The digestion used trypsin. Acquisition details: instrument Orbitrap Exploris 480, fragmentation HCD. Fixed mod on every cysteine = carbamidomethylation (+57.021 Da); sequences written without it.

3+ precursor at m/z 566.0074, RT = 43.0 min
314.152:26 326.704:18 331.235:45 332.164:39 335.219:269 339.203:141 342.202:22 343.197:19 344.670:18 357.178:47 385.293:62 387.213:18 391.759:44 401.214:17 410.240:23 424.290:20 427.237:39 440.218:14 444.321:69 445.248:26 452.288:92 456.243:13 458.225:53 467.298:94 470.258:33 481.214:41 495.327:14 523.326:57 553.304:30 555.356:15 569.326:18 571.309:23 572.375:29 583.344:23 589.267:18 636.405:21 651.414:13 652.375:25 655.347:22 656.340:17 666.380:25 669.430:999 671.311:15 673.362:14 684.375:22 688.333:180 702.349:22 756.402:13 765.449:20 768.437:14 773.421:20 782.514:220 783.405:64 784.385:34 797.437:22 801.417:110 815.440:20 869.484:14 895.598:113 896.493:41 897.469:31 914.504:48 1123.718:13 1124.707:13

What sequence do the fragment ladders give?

The neutral mass calculated from the precursor m/z 566.0074 and charge 3+ is 1695.000 Da.

y ions, from the C-terminus, starting at water plus a proton (19.018):
y 331.235: +312.217 = a gap consistent with R + R
y 444.321: +113.086 = L/I
y 572.375: +128.054 = Q
y 669.430: +97.055 = P
y 782.514: +113.084 = L/I
y 895.598: +113.084 = L/I
y 1123.718: +228.120 = a gap consistent with D + L/I, or E + V
From the last y ion to the whole peptide (MH+): 572.29 = a gap, not read here

b series read N-terminus first; origin at a proton (1.007):
b 332.164: +331.157 = a gap, not read here
b 445.248: +113.084 = L/I
b 688.333: +243.085 = a gap consistent with D + Q, or E + N, or G + W
b 801.417: +113.084 = L/I
b 914.504: +113.087 = L/I

Joining the ladders at b 445.248 and y 1123.718: 128.05 = Q
Joining the ladders at b 688.333 and y 1123.718: 115.04 = D

Partial sequence: (331.157 Da)LQDLLLPQL(312.217 Da). L = Leu or Ile.

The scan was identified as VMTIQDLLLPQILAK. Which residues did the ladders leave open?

VMT accounts for the 331.157 gap (calc. 331.157).
LAK accounts for the 312.217 gap (calc. 312.216).
Whole peptide: calculated 1695.000 Da, measured 1695.000.

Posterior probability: 0.99
Assigned peaks:
ion	m/z
b3-H2O	314.152
y6-NH3++	326.704
y3	331.235
b3	332.164
y6++	335.219
int(LPQ)	339.203
int(DLL)	342.202
int(TIQ)	343.197
int(IQD)	357.178
y7++	391.759
b4-H2O	427.237
y4	444.321
b4	445.248
int(LLPQ)	452.288
int(TIQD)	458.225
int(IQDL)	470.258
int(PQILA)	523.326
y5-NH3	555.356
y5	572.375
y6	669.430
b6-NH3	671.311
b6	688.333
a7	773.421
y7	782.514
b7-H2O	783.405
b7-NH3	784.385
b7	801.417
y8	895.598
b8-H2O	896.493
b8-NH3	897.469
b8	914.504
y10	1123.718